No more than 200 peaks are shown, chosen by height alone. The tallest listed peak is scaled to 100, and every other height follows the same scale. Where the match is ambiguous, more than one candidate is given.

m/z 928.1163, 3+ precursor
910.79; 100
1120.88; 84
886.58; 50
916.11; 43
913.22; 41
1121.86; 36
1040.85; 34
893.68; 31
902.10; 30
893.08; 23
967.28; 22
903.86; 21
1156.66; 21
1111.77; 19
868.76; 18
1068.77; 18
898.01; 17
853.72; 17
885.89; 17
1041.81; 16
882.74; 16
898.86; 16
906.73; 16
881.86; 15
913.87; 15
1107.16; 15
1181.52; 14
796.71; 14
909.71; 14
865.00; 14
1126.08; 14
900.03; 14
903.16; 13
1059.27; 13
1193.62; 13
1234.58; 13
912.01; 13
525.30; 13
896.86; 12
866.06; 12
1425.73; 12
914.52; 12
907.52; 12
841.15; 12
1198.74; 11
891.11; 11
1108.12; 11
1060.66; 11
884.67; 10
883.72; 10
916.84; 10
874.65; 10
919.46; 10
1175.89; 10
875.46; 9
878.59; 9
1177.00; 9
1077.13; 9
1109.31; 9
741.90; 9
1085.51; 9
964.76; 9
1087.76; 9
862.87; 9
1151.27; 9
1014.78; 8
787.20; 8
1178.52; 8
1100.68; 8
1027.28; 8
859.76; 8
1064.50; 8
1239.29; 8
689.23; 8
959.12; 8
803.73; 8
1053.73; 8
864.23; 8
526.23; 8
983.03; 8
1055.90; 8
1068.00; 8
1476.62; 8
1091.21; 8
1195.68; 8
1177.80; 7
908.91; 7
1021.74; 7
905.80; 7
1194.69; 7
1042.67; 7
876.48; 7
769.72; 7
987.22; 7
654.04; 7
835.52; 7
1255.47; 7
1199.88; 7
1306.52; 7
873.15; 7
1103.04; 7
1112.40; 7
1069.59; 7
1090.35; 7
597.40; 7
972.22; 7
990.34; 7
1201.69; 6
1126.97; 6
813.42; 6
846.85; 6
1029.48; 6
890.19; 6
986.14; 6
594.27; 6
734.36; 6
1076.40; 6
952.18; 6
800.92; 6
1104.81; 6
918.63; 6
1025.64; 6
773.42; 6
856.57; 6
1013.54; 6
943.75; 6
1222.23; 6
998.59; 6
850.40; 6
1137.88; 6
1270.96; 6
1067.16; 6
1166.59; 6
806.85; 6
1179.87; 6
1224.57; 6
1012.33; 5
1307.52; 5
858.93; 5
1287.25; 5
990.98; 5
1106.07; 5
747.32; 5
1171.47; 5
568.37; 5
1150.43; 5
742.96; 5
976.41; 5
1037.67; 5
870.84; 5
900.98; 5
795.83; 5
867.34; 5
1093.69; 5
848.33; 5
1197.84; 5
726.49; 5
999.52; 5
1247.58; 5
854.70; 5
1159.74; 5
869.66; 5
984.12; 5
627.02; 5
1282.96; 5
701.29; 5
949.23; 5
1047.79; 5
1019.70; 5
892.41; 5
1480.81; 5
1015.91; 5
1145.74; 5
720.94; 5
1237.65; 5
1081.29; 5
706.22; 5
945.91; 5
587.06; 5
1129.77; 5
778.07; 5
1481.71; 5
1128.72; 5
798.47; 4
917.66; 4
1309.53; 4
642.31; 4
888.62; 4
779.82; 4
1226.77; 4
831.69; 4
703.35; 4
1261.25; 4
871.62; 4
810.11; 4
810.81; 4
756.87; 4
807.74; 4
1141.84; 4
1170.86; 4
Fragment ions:
1193.62  y11
796.71  y15(2+)
967.28  y18(2+)
1040.85  y19(2+)
1120.88  y20(2+)
850.40  b7
689.23  b12(2+)
893.68  b16(2+)
1194.69  y11+i
ID: EGENIC[Carbamidomethyl]FEVLDAVLPVLNNAHN[Deamidated]GEK (0.40); alternatively EGENIC[Carbamidomethyl]FEVLDAVLPVLN[Deamidated]NAHNGEK (0.25); alternatively EGENIC[Carbamidomethyl]FEVLDAVLPVLNN[Deamidated]AHNGEK (0.20)
Localization is not certain.
Protein match: DNA topoisomerase (Top3b, D4A9Z2) | Protein positions: 121-145 | Taxon: Rattus norvegicus | Precursor neutral mass: 2781.327 Da

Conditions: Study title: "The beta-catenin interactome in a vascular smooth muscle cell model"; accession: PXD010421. The sample was prepared from Rattus norvegicus. Sample details: strain: A10 (ATCC CRL-1476); material: aortic vascular smooth muscle cells; medium: high glucose DMEM with 10% fetal bovine serum; treatment: anti-beta-catenin antibody pull-down; extract: immunoprecipitate eluate. Proteins were proteolysed with trypsin. MS instrument: LTQ Orbitrap Elite | fragmentation: CID. Fragment tolerance: 0.5 m/z.